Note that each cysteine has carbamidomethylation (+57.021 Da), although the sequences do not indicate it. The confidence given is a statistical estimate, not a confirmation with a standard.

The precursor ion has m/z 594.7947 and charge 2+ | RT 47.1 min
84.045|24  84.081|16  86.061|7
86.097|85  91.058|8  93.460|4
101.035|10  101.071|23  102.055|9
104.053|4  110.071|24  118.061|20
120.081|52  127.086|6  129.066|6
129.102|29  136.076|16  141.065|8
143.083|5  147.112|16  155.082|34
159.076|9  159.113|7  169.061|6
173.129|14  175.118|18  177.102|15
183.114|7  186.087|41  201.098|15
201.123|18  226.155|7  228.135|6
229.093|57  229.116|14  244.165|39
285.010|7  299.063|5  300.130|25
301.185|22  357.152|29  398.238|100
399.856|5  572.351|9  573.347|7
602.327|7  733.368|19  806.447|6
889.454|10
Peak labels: 147.11 is y1, 244.17 is y2, 301.19 is y3, 398.24 is y4, 602.33 is y6, 733.37 is y7, 889.45 is y9, 101.04 is b1, 229.09 is b2, 300.13 is b3, 357.15 is b4, 129.10 is y1-H2O, 226.16 is y2-H2O, 201.10 is a2, 127.09 is PG-CO internal, 129.07 is AG internal, 155.08 is PG internal, 228.14 is AGV internal, 84.05 is Q-NH3 immonium, 84.08 is K-NH3 immonium, 101.07 is Q immonium, 104.05 is M immonium, 120.08 is F immonium
Top candidate: (carb)-GQAGVMGFPGPK
Confidence: probable, 85%
Modifications: carbamylation on the N-terminus
Protein match: Collagen alpha-1(I) chain (COL1A1, P02452)
Species: Homo sapiens
Residues whose order the peaks leave open: G7-F8

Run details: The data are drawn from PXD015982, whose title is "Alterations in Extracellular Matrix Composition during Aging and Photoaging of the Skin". Derived from Homo sapiens. Experimental condition: material: skin, hip. Enzyme: trypsin. These spectra were measured on LTQ Orbitrap Velos.